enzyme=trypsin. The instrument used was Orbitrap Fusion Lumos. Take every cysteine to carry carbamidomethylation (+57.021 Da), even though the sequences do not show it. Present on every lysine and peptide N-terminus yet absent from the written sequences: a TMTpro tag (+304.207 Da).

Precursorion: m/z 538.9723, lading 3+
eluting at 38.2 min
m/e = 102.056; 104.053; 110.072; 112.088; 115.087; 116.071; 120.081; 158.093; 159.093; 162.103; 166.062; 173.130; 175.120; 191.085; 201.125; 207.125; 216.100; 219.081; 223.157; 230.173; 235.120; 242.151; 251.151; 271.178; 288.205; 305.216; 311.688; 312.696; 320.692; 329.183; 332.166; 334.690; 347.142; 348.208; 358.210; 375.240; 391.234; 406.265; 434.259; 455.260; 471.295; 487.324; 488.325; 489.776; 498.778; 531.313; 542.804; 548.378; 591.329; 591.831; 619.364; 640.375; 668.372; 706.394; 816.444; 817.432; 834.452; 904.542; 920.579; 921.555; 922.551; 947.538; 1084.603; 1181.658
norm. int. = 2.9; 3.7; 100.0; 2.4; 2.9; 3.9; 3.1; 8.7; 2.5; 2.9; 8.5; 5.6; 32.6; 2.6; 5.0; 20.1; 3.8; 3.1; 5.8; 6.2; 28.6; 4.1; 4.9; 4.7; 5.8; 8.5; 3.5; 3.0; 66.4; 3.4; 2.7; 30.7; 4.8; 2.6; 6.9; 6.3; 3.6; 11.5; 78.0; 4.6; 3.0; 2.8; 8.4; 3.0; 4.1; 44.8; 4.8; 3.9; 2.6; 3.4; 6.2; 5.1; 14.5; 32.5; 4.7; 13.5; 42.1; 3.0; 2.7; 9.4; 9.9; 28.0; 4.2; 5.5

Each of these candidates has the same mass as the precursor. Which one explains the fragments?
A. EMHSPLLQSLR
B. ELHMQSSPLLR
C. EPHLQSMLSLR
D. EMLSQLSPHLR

C
A count of matched b and y ions gives 6 for A, 5 for B, 19 for C and 5 for D.

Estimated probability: 0.99
Fragment annotation: 102.056: imm E, 104.053: imm M, 110.072: imm H, 112.088: imm R-NH3, 158.093: y1-NH3, 173.130: int LS-CO, 175.120: y1, 191.085: int SM-CO, 201.125: int LS, 207.125: int PH-CO, 216.100: int QS, 219.081: int SM, 223.157: int HL-CO, 235.120: int PH, 242.151: int LQ, 251.151: int HL, 271.178: y2-NH3, 288.205: y2, 305.216: tag ion, 329.183: int LQS, 332.166: int SML, 334.690: b3²⁺, 347.142: int QSM, 348.208: int PHL, 358.210: y3-NH3, 375.240: y3, 391.234: b4²⁺, 406.265: a1, 434.259: b1, 455.260: b5²⁺, 471.295: y4-NH3, 488.325: y4, 489.776: b6-H2O²⁺, 498.778: b6²⁺, 531.313: b2, 542.804: y9²⁺, 591.329: y10²⁺, 591.831: y10²⁺+i, 619.364: y5, 640.375: a3, 668.372: b3, 706.394: y6, 816.444: y7-H2O, 817.432: y7-NH3, 834.452: y7, 947.538: y8, 1084.603: y9, 1181.658: y10